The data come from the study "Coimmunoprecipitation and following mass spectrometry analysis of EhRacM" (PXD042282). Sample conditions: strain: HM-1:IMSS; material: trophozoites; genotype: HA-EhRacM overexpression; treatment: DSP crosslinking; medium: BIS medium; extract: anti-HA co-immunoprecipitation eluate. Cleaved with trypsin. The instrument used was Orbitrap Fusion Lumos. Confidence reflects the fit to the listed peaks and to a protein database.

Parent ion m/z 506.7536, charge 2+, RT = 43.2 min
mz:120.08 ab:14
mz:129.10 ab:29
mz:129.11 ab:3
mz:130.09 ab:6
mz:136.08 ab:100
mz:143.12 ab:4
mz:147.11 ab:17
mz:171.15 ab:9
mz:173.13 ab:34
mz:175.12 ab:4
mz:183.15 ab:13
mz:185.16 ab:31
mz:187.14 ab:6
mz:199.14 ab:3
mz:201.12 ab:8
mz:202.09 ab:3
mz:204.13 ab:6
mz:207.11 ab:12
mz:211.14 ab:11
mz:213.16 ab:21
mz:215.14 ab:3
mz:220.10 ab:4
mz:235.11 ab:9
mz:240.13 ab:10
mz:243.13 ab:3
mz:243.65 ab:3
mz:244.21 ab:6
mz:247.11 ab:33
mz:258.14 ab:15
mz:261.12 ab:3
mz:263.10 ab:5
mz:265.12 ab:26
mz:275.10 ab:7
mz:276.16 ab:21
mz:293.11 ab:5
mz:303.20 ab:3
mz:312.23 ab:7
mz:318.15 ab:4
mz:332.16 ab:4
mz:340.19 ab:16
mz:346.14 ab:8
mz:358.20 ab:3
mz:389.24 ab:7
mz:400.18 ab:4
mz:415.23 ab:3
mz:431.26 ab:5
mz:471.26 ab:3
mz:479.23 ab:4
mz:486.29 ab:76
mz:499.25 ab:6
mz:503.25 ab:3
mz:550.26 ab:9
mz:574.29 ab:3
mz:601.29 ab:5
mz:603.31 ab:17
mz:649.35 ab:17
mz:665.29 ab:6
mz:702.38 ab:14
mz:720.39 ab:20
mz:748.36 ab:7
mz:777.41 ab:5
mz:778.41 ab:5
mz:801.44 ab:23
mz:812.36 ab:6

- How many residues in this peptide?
  It contains 8 residues.

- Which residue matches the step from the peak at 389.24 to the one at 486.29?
  Subtraction gives 97.05, which matches the residue mass of proline (P) (97.05).

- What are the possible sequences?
  EYAYPIEK
ID confidence: near certain, 99%
Other contenders: nothing close

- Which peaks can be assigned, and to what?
  136.08 [imm. Y]; 486.29 [y4]; 129.10 [y1-H2O]; 265.12 [a2]; 276.16 [y2]; 720.39 [y6]; 649.35 [y5]; 147.11 [y1]; 340.19 [int. PIE]; 258.14 [y2-H2O]; 702.38 [y6-H2O]; 183.15 [int. PI-CO]; 207.11 [int. YA-CO]; 211.14 [int. PI]; 235.11 [int. YA]; 346.14 [b3-H2O]; 275.10 [b2-H2O]; 389.24 [y3]; 130.09 [y1-NH3]; 293.11 [b2]; 332.16 [int. AYP]; 503.25 [int. YPIE]; 215.14 [int. IE-CO]; 243.65 [y4^2]; 261.12 [int. YP]; 243.13 [int. IE]

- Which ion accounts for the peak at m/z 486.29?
  m/z: 486.29 | Ion: y4 | Description: the last 4 residues (PIEK), charge 1+

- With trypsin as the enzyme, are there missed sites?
  No site was missed.

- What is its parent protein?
  Galactose/N-acetyl-D-galactosamine lectin heavy subunit 1 (hgl1, P32022), residues 107 to 114; number of other genes with the same peptide: 3.

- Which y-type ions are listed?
  y1, y2, y3, y4, y5 and y6.